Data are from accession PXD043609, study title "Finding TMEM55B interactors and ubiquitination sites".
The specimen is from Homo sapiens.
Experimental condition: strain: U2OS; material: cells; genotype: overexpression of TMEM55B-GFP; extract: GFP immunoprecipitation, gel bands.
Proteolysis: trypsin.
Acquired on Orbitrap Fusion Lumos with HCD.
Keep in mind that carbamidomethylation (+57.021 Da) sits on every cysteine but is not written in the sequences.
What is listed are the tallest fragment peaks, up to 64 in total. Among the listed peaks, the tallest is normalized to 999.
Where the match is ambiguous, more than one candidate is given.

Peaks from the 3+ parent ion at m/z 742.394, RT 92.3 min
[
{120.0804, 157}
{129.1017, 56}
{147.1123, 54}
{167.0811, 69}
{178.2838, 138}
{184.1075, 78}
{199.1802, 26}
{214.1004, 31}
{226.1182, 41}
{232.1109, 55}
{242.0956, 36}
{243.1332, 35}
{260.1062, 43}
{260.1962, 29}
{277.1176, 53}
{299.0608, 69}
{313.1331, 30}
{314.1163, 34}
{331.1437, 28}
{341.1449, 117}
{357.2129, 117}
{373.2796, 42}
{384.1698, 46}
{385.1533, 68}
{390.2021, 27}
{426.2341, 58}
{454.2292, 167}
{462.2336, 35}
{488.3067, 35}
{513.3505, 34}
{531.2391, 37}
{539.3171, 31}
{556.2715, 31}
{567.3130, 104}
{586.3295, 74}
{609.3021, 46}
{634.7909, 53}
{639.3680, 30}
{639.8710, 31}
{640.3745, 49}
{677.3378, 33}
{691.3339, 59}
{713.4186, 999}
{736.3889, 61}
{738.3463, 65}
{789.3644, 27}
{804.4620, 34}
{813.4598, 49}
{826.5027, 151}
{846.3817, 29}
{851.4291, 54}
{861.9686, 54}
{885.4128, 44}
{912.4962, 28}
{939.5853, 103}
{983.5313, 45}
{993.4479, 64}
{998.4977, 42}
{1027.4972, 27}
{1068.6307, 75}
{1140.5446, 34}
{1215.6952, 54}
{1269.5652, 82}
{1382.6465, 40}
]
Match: QMAAFKEGFFELIPQDLIK (prob. 0.99)
Modifications: none | Elemental formula: C105H161N23O28S | Theoretical neutral mass: 2224.1602 Da | Matched intensity: 74%
Peak identities: immonium F (120.08) | y(1)-H2O (129.10) | y(1) (147.11) | int PQ (226.12) | a(2) (232.11) | b(2)-H2O (242.10) | int EL (243.13) | b(2) (260.11) | y(2) (260.20) | int FE (277.12) | b(3)-H2O (313.13) | b(3)-NH3 (314.12) | b(3) (331.14) | int PQD (341.14) | y(6)^2+ (357.21) | y(3) (373.28) | b(4)-H2O (384.17) | b(4)-NH3 (385.15) | int FEL (390.20) | int IPQD (454.23) | int FKEG (462.23) | y(4) (488.31) | b(5)-H2O (531.24) | int PQDLI (567.31) | b(11)-H2O^2+ (634.79) | b(6) (677.34) | b(12)-H2O^2+ (691.33) | y(6) (713.42) | precursor-H2O^3+ (736.39) | b(7)-NH3 (789.36) | y(7) (826.50) | b(8)-NH3 (846.38) | y(15)^2+ (912.50) | y(8) (939.59) | y(17)^2+ (983.53) | b(9)-NH3 (993.45) | y(9) (1068.63) | y(10) (1215.70) | b(11)-NH3 (1269.57) | b(12)-NH3 (1382.65)